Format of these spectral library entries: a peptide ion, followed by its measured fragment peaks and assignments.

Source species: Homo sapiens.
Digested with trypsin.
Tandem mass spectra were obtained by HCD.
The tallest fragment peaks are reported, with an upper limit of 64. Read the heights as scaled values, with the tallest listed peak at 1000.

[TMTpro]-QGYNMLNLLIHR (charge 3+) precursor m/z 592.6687
pico 110.071 intens. 189 imm H
pico 120.080 intens. 93
pico 136.075 intens. 509 imm Y
pico 158.092 intens. 38 y1-NH3
pico 170.092 intens. 30
pico 175.118 intens. 329 y1
pico 193.097 intens. 65
pico 200.139 intens. 60 LN-CO internal
pico 217.138 intens. 42
pico 218.095 intens. 33
pico 228.134 intens. 111 LN internal
pico 251.150 intens. 40 IH internal
pico 252.145 intens. 75
pico 278.110 intens. 42 YN internal
pico 295.150 intens. 145 y2-NH3
pico 304.672 intens. 26
pico 305.214 intens. 36 whole tag
pico 312.177 intens. 155 y2
pico 313.185 intens. 59
pico 327.182 intens. 28
pico 341.217 intens. 85 LNL internal
pico 359.174 intens. 23 NML internal
pico 384.204 intens. 48
pico 405.278 intens. 25 a1
pico 408.234 intens. 50 y3-NH3
pico 425.261 intens. 204 y3
pico 433.273 intens. 280 b1
pico 449.724 intens. 99
pico 454.302 intens. 23 LNLL internal
pico 473.268 intens. 54 b2-NH3
pico 490.294 intens. 439 b2
pico 533.326 intens. 34
pico 538.344 intens. 307 y4
pico 546.357 intens. 104
pico 548.327 intens. 25
pico 619.827 intens. 23
pico 625.362 intens. 123 a3
pico 651.427 intens. 217 y5
pico 653.357 intens. 339 b3
pico 659.440 intens. 145
pico 661.411 intens. 35
pico 670.383 intens. 24
pico 739.404 intens. 99 a4
pico 748.444 intens. 108 y6-NH3
pico 750.374 intens. 52 b4-NH3
pico 758.508 intens. 74
pico 761.453 intens. 25
pico 765.470 intens. 655 y6
pico 766.395 intens. 36
pico 767.399 intens. 1000 b4
pico 774.466 intens. 38
pico 776.439 intens. 85
pico 793.415 intens. 74
pico 861.527 intens. 51 y7-NH3
pico 870.445 intens. 71 a5
pico 878.553 intens. 261 y7
pico 886.566 intens. 27
pico 888.536 intens. 24
pico 889.525 intens. 29
pico 898.440 intens. 309 b5
pico 1009.593 intens. 81 y8
pico 1011.519 intens. 39 b6
pico 1123.635 intens. 42 y9
pico 1125.564 intens. 47 b7
Confidence in the match: 99%

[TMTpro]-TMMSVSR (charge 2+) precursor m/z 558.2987
pico 110.071 intens. 354
pico 112.087 intens. 140 imm R-NH3
pico 115.087 intens. 101
pico 116.071 intens. 85
pico 120.081 intens. 103
pico 136.076 intens. 81
pico 158.092 intens. 242 y1-NH3
pico 175.119 intens. 626 y1
pico 227.102 intens. 86
pico 227.752 intens. 80
pico 230.172 intens. 225
pico 233.181 intens. 117
pico 245.125 intens. 195 y2-NH3
pico 262.151 intens. 109 y2
pico 305.216 intens. 320 whole tag
pico 323.226 intens. 159
pico 360.140 intens. 187
pico 388.288 intens. 184
pico 390.305 intens. 55
pico 406.263 intens. 119 b1
pico 418.300 intens. 154
pico 434.257 intens. 79
pico 451.321 intens. 236
pico 457.193 intens. 231
pico 468.281 intens. 125
pico 532.341 intens. 253
pico 537.304 intens. 211 b2
pico 549.368 intens. 86
pico 579.293 intens. 61 y5
pico 632.405 intens. 109
pico 637.250 intens. 104
pico 643.374 intens. 87
pico 649.421 intens. 89
pico 660.403 intens. 220
pico 664.349 intens. 77
pico 668.342 intens. 256 b3
pico 698.334 intens. 139
pico 710.331 intens. 103 y6
pico 735.384 intens. 65
pico 737.364 intens. 141 b4-H2O
pico 739.449 intens. 70
pico 743.453 intens. 135
pico 745.461 intens. 82
pico 755.375 intens. 346 b4
pico 757.409 intens. 76
pico 794.426 intens. 141
pico 811.373 intens. 60
pico 886.425 intens. 76
pico 936.437 intens. 117
pico 937.429 intens. 217
pico 938.420 intens. 183
pico 939.440 intens. 58
pico 940.438 intens. 98
pico 941.450 intens. 132
pico 943.444 intens. 126
pico 953.449 intens. 316
pico 954.450 intens. 854
pico 955.448 intens. 1000
pico 958.458 intens. 594
pico 958.565 intens. 59
pico 959.458 intens. 602
pico 960.463 intens. 765
pico 983.448 intens. 68
pico 987.460 intens. 58
Confidence in the match: 99%

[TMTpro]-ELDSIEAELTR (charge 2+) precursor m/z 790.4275
pico 110.071 intens. 38
pico 112.087 intens. 58 imm R-NH3
pico 116.070 intens. 39
pico 158.092 intens. 85 y1-NH3
pico 158.305 intens. 42
pico 175.119 intens. 485 y1
pico 201.086 intens. 56 EA internal
pico 215.138 intens. 41 LT internal
pico 230.171 intens. 123
pico 233.181 intens. 38
pico 259.139 intens. 143 y2-NH3
pico 276.166 intens. 79 y2
pico 290.145 intens. 105
pico 305.216 intens. 72 whole tag
pico 372.224 intens. 76 y3-NH3
pico 389.250 intens. 280 y3
pico 406.262 intens. 67 a1
pico 422.740 intens. 55
pico 431.747 intens. 40
pico 434.258 intens. 216 b1
pico 451.319 intens. 41
pico 496.268 intens. 51
pico 518.293 intens. 44 y4
pico 547.343 intens. 60 b2
pico 589.328 intens. 399 y5
pico 662.367 intens. 285 b3
pico 718.369 intens. 68 y6
pico 731.387 intens. 66 b4-H2O
pico 749.399 intens. 282 b4
pico 781.417 intens. 39 precursor-H2O(2+)
pico 781.922 intens. 50 precursor-H2O(2+) iso1
pico 831.453 intens. 77 y7
pico 834.490 intens. 36 a5
pico 844.475 intens. 47 b5-H2O
pico 862.484 intens. 123 b5
pico 900.474 intens. 56 y8-H2O
pico 918.486 intens. 1000 y8
pico 991.525 intens. 173 b6
pico 1033.513 intens. 116 y9
pico 1062.559 intens. 85 b7
pico 1146.595 intens. 289 y10
pico 1191.602 intens. 138 b8
pico 1275.630 intens. 39
pico 1276.639 intens. 42
pico 1332.664 intens. 45
pico 1347.670 intens. 54
pico 1350.680 intens. 117
pico 1400.685 intens. 60
pico 1401.686 intens. 142
pico 1402.686 intens. 144
pico 1404.693 intens. 84
pico 1405.698 intens. 130
pico 1406.703 intens. 185
pico 1417.710 intens. 211
pico 1418.708 intens. 537
pico 1419.709 intens. 773
pico 1422.717 intens. 658
pico 1423.721 intens. 845
pico 1424.724 intens. 943
pico 1446.703 intens. 41
pico 1448.709 intens. 41
pico 1449.709 intens. 44
pico 1450.710 intens. 60
pico 1451.714 intens. 64
Confidence in the match: 99%

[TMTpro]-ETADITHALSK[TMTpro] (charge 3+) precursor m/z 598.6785
pico 110.071 intens. 1000 imm H
pico 158.092 intens. 44
pico 159.091 intens. 94
pico 175.119 intens. 229
pico 181.108 intens. 40 HA-CO internal
pico 209.103 intens. 101 HA internal
pico 211.118 intens. 34 TH-CO internal
pico 227.747 intens. 28
pico 230.170 intens. 110
pico 233.180 intens. 42
pico 239.113 intens. 45 TH internal
pico 304.175 intens. 27
pico 305.215 intens. 102 whole tag
pico 310.151 intens. 42 THA internal
pico 344.171 intens. 53
pico 388.288 intens. 33
pico 390.304 intens. 36
pico 403.230 intens. 37
pico 418.299 intens. 68
pico 420.201 intens. 27
pico 430.271 intens. 55 y5(2+)
pico 434.257 intens. 94 b1
pico 451.320 intens. 179 y1
pico 468.253 intens. 52
pico 514.768 intens. 27
pico 522.783 intens. 29
pico 527.778 intens. 60 b7-H2O(2+)
pico 531.381 intens. 37
pico 535.304 intens. 41 b2
pico 536.782 intens. 83 b7(2+)
pico 538.351 intens. 297 y2
pico 566.839 intens. 87
pico 572.301 intens. 85 b8(2+)
pico 589.892 intens. 128
pico 606.339 intens. 64 b3
pico 651.435 intens. 291 y3
pico 721.367 intens. 571 b4
pico 722.472 intens. 249 y4
pico 763.389 intens. 69
pico 779.508 intens. 31
pico 808.450 intens. 37
pico 834.452 intens. 204 b5
pico 836.449 intens. 89
pico 859.529 intens. 52 y5
pico 891.474 intens. 77
pico 917.488 intens. 205 b6-H2O
pico 935.498 intens. 313 b6
pico 975.549 intens. 37
pico 1017.642 intens. 27
pico 1018.475 intens. 57
pico 1018.632 intens. 41
pico 1022.503 intens. 34
pico 1024.496 intens. 41
pico 1034.503 intens. 116
pico 1034.662 intens. 44
pico 1035.501 intens. 252
pico 1035.651 intens. 65
pico 1036.501 intens. 266
pico 1036.649 intens. 81
pico 1038.671 intens. 34
pico 1039.516 intens. 190
pico 1039.677 intens. 80
pico 1040.518 intens. 232
pico 1041.521 intens. 283
Confidence in the match: 99%

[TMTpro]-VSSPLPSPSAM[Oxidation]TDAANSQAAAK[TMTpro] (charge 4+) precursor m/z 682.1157
pico 110.071 intens. 207
pico 115.087 intens. 78 AA-CO internal
pico 136.076 intens. 112
pico 143.081 intens. 69 AA internal
pico 157.097 intens. 181 SP-CO internal
pico 167.081 intens. 76 SP-H2O internal
pico 175.119 intens. 214
pico 185.092 intens. 178 SP internal
pico 186.087 intens. 55 AN internal
pico 202.082 intens. 67 NS internal
pico 216.098 intens. 106 SQ internal
pico 230.172 intens. 134
pico 233.181 intens. 59
pico 238.118 intens. 61
pico 305.215 intens. 164 whole tag
pico 323.226 intens. 76
pico 329.199 intens. 52
pico 332.195 intens. 56
pico 376.290 intens. 86 a1
pico 379.711 intens. 75
pico 388.289 intens. 56
pico 403.165 intens. 81 PSAM[Oxidation] internal
pico 404.284 intens. 431 b1
pico 422.203 intens. 60
pico 440.214 intens. 52 PSPSA internal
pico 451.321 intens. 700 y1
pico 453.247 intens. 70
pico 491.316 intens. 117 b2
pico 522.358 intens. 725 y2
pico 535.324 intens. 213
pico 550.353 intens. 68 a3
pico 560.337 intens. 449 b3-H2O
pico 563.795 intens. 144
pico 578.348 intens. 867 b3
pico 581.365 intens. 63
pico 587.246 intens. 51
pico 593.395 intens. 679 y3
pico 603.299 intens. 60
pico 619.238 intens. 100 PSAM[Oxidation]TD internal
pico 657.391 intens. 59 b4-H2O
pico 663.382 intens. 156
pico 664.434 intens. 404 y4
pico 675.402 intens. 53 b4
pico 690.279 intens. 52
pico 760.489 intens. 285 a5
pico 761.311 intens. 70
pico 766.362 intens. 124
pico 771.431 intens. 85
pico 788.485 intens. 1000 b5
pico 791.439 intens. 71
pico 803.322 intens. 59
pico 874.354 intens. 68
pico 875.357 intens. 68
pico 879.523 intens. 69 y6
pico 905.487 intens. 115
pico 929.425 intens. 332
pico 942.472 intens. 76
pico 944.988 intens. 55
pico 945.393 intens. 50
pico 954.561 intens. 51 b7-H2O
pico 972.572 intens. 119 b7
pico 1028.493 intens. 186
pico 1202.710 intens. 69
pico 1255.614 intens. 51
Confidence in the match: 99%

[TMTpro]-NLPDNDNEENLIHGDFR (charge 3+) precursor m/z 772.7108
pico 110.071 intens. 252 imm H
pico 120.081 intens. 37 imm F
pico 158.092 intens. 39 y1-NH3
pico 175.119 intens. 137 y1
pico 185.164 intens. 45
pico 198.087 intens. 62
pico 213.087 intens. 65
pico 213.160 intens. 46
pico 216.098 intens. 51
pico 226.082 intens. 33
pico 227.751 intens. 43
pico 230.171 intens. 55
pico 242.150 intens. 104
pico 244.092 intens. 46
pico 281.662 intens. 56
pico 289.114 intens. 41
pico 290.175 intens. 89
pico 305.215 intens. 78 whole tag
pico 310.115 intens. 64 HGD internal
pico 311.171 intens. 38
pico 316.150 intens. 90 y5(2+)
pico 322.187 intens. 662 y2
pico 345.691 intens. 320
pico 376.253 intens. 35
pico 388.237 intens. 66
pico 388.291 intens. 34
pico 399.162 intens. 37
pico 400.144 intens. 44
pico 402.233 intens. 437
pico 419.258 intens. 319 b1
pico 434.258 intens. 111
pico 442.155 intens. 85 PDND internal
pico 451.321 intens. 134
pico 451.767 intens. 264
pico 494.234 intens. 153 y4
pico 504.347 intens. 118 a2
pico 512.246 intens. 38
pico 532.341 intens. 599 b2
pico 539.170 intens. 43
pico 562.315 intens. 146
pico 608.792 intens. 68
pico 614.265 intens. 42 y5-NH3
pico 631.293 intens. 322 y5
pico 662.376 intens. 50
pico 663.323 intens. 60
pico 689.373 intens. 35
pico 690.374 intens. 824
pico 744.376 intens. 117 y6
pico 744.429 intens. 54
pico 775.461 intens. 81
pico 776.409 intens. 38
pico 802.461 intens. 37
pico 803.458 intens. 881
pico 857.460 intens. 80 y7
pico 858.461 intens. 99 b5
pico 874.533 intens. 46
pico 901.528 intens. 34
pico 902.526 intens. 1000
pico 971.503 intens. 100 y8
pico 973.488 intens. 98 b6
pico 1015.611 intens. 332
pico 1087.528 intens. 32 b7
pico 1100.545 intens. 81 y9
pico 1143.662 intens. 63
Confidence in the match: 99%